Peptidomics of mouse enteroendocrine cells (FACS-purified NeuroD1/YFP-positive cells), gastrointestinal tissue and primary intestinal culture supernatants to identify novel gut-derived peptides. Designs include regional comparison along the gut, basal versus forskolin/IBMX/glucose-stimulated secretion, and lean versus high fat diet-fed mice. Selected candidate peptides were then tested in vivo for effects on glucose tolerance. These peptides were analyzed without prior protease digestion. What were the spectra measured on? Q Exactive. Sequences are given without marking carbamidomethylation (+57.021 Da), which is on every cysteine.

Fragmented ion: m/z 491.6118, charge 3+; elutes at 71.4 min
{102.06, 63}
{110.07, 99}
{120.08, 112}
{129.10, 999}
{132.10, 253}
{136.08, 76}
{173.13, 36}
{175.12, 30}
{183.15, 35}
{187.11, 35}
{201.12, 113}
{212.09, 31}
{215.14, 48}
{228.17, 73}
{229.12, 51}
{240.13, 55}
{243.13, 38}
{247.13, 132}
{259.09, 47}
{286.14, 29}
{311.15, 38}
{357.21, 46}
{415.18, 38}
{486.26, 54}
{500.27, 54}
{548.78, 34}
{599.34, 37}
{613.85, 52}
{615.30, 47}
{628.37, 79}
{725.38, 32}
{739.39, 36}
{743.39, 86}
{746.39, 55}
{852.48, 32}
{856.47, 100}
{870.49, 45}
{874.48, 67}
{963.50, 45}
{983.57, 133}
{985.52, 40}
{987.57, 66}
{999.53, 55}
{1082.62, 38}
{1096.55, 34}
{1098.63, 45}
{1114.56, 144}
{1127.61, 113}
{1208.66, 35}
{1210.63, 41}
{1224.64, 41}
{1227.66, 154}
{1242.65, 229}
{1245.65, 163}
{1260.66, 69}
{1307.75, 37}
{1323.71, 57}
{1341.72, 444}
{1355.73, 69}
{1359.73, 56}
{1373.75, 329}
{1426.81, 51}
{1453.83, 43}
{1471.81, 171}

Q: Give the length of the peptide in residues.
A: 12 amino acid residues.

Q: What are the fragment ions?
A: E immonium 102.06, y1+ 132.10, b2+ 228.17, y2-H2O+ 229.12, y2+ 247.13, b3+ 357.21, b4+ 486.26, internal KEEI 500.27, b5+ 599.34, b10++ 613.85, y6+ 746.39, y7-H2O+ 856.47, y7+ 874.48, y8+ 987.57, y10+ 1245.65, b11-H2O+ 1323.71, b11+ 1341.72, y11-H2O+ 1355.73, y11+ 1373.75

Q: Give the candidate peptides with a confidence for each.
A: VKEEIKKELEDL
Estimated confidence: very high, 99%
Alternative assignments: nothing close

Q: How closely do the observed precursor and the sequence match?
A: The expected m/z is 491.6117, making the error +0.1 ppm.

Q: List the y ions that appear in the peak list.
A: y1, y2, y6, y7, y8, y10 and y11.

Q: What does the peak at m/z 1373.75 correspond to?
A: m/z 1373.75 = y11+; the last 11 residues (KEEIKKELEDL), charge 1+.

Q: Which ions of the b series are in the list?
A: b2, b3, b4, b5, b10 and b11.